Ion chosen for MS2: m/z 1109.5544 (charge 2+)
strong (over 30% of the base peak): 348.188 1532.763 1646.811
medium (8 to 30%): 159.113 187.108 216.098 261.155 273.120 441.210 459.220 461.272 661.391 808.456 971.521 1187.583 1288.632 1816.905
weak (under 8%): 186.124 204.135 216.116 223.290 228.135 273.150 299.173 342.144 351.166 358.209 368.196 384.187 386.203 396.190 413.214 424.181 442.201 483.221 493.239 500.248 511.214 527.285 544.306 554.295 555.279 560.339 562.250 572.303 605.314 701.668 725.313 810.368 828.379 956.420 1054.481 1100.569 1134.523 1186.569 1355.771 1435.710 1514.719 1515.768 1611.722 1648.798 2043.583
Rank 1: SVSQGINPFTSEYFTVISGGK
Confidence: 99%
Also possible: none in contention
Elemental formula: C100H152N24O33; Theoretical neutral mass: 2217.0954 Da; Mass error: -0.5 ppm; Intensity explained: 87%; Bond coverage: 17 of 20; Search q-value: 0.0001; Precursor neutral mass: 2217.094 Da; Order not shown by the fragments: S1-V2, S3-Q4, G20-K21
Identified fragments: a2 = 159.113, y2-H2O = 186.124, b2 = 187.108, y2 = 204.135, internal-SQ = 216.098, internal-IN = 228.135, y3 = 261.155, internal-SQG = 273.120, internal-QGI = 299.173, y4 = 348.188, b4-H2O = 384.187, internal-SQGI = 386.203, internal-QGIN = 413.214, b5-H2O = 441.210, b5 = 459.220, y5 = 461.272, a6 = 544.306, b6-H2O = 554.295, b6-NH3 = 555.279, y6 = 560.339, internal-PFTSE = 562.250, b6 = 572.303, y7 = 661.391, internal-PFTSEY = 725.313, y8 = 808.456, y9 = 971.521, y10 = 1100.569, y11 = 1187.583, y12 = 1288.632, y13 = 1435.710, y14 = 1532.763, y15 = 1646.811, y17 = 1816.905

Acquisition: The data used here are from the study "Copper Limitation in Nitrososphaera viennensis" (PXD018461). The material is from Nitrososphaera viennensis EN76. Conditions of this sample: strain: EN76; material: cells; treatment: copper limitation (TETA chelator); time: 13 days; extract: TRIzol protein extract. Proteins were proteolysed with trypsin. The experiment used Q Exactive Plus as its mass spectrometer. Where isotope peaks gave a fragment's charge, it was converted to its singly charged m/z.